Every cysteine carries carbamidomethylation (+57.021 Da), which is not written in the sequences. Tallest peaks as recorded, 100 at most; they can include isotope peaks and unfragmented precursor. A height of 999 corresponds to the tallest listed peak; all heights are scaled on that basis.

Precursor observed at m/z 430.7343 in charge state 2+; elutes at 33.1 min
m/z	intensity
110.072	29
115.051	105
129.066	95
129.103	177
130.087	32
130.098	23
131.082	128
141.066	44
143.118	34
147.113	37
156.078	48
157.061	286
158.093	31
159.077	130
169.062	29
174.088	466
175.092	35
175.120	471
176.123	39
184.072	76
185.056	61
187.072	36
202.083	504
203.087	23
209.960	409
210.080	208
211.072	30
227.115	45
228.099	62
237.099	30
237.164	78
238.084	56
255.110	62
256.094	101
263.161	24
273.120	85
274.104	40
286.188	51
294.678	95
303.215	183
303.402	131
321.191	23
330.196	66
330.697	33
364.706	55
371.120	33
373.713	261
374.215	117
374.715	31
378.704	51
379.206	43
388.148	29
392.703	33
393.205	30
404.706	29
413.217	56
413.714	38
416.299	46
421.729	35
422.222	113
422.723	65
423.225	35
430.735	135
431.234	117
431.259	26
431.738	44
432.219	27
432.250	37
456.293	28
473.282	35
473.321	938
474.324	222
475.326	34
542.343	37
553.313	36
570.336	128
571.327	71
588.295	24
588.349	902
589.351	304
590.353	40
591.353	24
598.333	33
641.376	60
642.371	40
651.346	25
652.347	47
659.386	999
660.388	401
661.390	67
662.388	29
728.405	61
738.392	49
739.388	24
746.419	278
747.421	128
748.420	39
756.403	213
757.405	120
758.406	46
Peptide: NSADGIKR
Conf.: almost certain, 99%
Error: +3.3 ppm
Taxon: Drosophila melanogaster
Interpreted peaks: 175.120 is y1, 303.215 is y2, 416.299 is y3, 473.321 is y4, 237.164 is y4^2, 588.349 is y5, 294.678 is y5^2, 659.386 is y6, 330.196 is y6^2, 746.419 is y7, 373.713 is y7^2, 202.083 is b2, 273.120 is b3, 388.148 is b4, 158.093 is y1-NH3, 286.188 is y2-NH3, 456.293 is y4-NH3, 570.336 is y5-H2O, 571.327 is y5-NH3, 641.376 is y6-H2O, 321.191 is y6-H2O^2, 728.405 is y7-H2O, 364.706 is y7-H2O^2, 184.072 is b2-H2O, 185.056 is b2-NH3, 255.110 is b3-H2O, 256.094 is b3-NH3, 371.120 is b4-NH3, 174.088 is a2, 421.729 is parent-H2O^2, 422.222 is parent-NH3^2, 430.735 is parent^2, 131.082 is int SA-CO, 141.066 is int SA-H2O, 159.077 is int SA, 187.072 is int AD, 274.104 is int SAD, 175.092 is a2+i, 176.123 is y1+i, 203.087 is b2+i, 330.697 is y6^2+i, 374.215 is y7^2+i, 374.715 is y7^2+2i, 422.723 is parent-NH3^2+i, 423.225 is parent-NH3^2+2i, 431.234 is parent^2+i, 431.738 is parent^2+2i, 474.324 is y4+i, 475.326 is y4+2i, 589.351 is y5+i, 590.353 is y5+2i, 591.353 is y5+3i, 660.388 is y6+i, 661.390 is y6+2i, 662.388 is y6+3i, 747.421 is y7+i, 748.420 is y7+2i

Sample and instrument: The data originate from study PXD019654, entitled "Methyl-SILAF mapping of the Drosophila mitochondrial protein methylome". The sample was obtained from Drosophila melanogaster. The study maps mitochondrial protein methylation in Drosophila larvae using stable isotope labelling of amino acids in flies (methyl-SILAF) on holidic food. These runs appear to test whether folate species contribute methyl groups to proteins: larvae were fed heavy-labelled serine and total lysates were compared with a background run. The digesting enzyme was trypsin. Precursors were fragmented using HCD.